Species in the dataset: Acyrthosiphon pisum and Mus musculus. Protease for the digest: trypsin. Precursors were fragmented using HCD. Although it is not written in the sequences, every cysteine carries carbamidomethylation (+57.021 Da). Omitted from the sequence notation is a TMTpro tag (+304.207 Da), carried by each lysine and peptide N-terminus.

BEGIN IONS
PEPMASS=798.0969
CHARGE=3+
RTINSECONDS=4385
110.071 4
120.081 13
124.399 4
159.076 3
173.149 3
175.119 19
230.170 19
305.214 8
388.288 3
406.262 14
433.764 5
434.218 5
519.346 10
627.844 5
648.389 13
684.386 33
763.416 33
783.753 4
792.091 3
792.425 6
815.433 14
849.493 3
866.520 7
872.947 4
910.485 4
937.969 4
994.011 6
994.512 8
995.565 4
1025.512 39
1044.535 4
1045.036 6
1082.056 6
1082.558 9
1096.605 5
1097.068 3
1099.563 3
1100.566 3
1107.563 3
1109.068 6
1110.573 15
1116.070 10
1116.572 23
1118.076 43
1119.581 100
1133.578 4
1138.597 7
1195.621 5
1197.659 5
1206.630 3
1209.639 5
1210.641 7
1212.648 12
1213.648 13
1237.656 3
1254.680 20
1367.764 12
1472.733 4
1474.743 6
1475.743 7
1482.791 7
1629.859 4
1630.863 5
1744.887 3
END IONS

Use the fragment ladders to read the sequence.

The precursor at m/z 798.0969 with charge 3+ has a neutral mass of 2391.269 Da.

y series read C-terminus first; origin at water plus a proton (19.018):
y1 175.119: +156.101 = R
y3 434.218: +259.099 = a gap consistent with C(+57.02) + V, or M + Q
y4 866.520: +432.302 = K(+304.21)
y5 995.565: +129.045 = E
y6 1096.605: +101.040 = T
y7 1197.659: +101.054 = T
y8 1254.680: +57.021 = G
y9 1367.764: +113.084 = L/I
y10 1482.791: +115.027 = D
y11 1629.859: +147.068 = F
y12 1744.887: +115.028 = D
How far from the last y ion to MH+? 647.39 = an open gap

b-ion ladder, read starting at the N-terminus, from a single proton (1.007):
b1 406.262: +405.255 = T with the terminal +304.21
b2 519.346: +113.084 = L/I
b3 648.389: +129.043 = E
b4 763.416: +115.027 = D
b5 910.485: +147.069 = F
b6 1025.512: +115.027 = D
b7 1138.597: +113.085 = L/I
b8 1195.621: +57.024 = G

What the steps support is TLEDFDLGTTEK<259.099>R; they leave the rest open. L stands for leucine or isoleucine, which have the same mass.

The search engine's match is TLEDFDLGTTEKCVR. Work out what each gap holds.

259.099 = C[+57.0215]V (calculated 259.099)
Whole peptide: calculated 2391.260 Da, measured 2391.269.

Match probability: 99%
Annotated peaks: 120.081 [imm F], 159.076 [internal GT], 175.119 [y1], 305.214 [whole tag], 406.262 [b1], 433.764 [y4++], 434.218 [y3], 519.346 [b2], 627.844 [y8++], 648.389 [b3], 684.386 [y9++], 763.416 [b4], 792.091 [precursor-H2O+++], 792.425 [precursor-NH3+++], 815.433 [y11++], 849.493 [y4-NH3], 866.520 [y4], 872.947 [y12++], 910.485 [b5], 994.011 [y14++], 994.512 [y14++ 13C], 995.565 [y5], 1025.512 [b6], 1096.605 [y6], 1138.597 [b7], 1195.621 [b8], 1197.659 [y7], 1237.656 [y8-NH3], 1254.680 [y8], 1367.764 [y9], 1482.791 [y10], 1629.859 [y11], 1630.863 [y11 13C], 1744.887 [y12]